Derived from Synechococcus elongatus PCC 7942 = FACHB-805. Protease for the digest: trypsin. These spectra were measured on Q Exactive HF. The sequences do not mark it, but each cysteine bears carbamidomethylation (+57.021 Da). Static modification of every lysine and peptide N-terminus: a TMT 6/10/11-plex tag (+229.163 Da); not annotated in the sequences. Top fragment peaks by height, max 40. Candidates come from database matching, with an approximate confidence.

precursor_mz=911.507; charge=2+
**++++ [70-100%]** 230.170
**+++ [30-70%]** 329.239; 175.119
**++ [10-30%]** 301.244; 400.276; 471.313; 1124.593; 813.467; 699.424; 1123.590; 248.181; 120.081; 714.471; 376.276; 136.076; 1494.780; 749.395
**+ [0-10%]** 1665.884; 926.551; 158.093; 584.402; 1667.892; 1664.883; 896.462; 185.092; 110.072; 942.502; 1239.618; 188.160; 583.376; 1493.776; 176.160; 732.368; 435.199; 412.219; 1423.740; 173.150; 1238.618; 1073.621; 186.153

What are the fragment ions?
y1 +R at 175.12 | y6 at 749.40 | y7 +F at 896.46 | y9 +NI at 1123.59 | y10 +D at 1238.62 | y13 +AAI at 1493.78 | b1 +V at 329.24 | b2 +A at 400.28 | b3 +A at 471.31 | b4 +I at 584.40 | b5 +D at 699.42 | b6 +N at 813.47 | b7 +I at 926.55 | b8 +F at 1073.62 | y1-NH3 at 158.09 | y3-NH3 at 435.20 | y6-NH3 at 732.37 | a1 at 301.24 | int. PS at 185.09 | int. PSIN at 412.22 | Imm-F at 120.08 | Imm-Y at 136.08 | intact tag at 230.17 | y9 iso1 at 1124.59 | y10 iso1 at 1239.62

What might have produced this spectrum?
1. VAAIDNIFPSINYR, probability 99%

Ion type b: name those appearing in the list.
b1, b2, b3, b4, b5, b6, b7 and b8.

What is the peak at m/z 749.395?
The peak at m/z 749.395 is y6: the last 6 residues (PSINYR), charge 1+.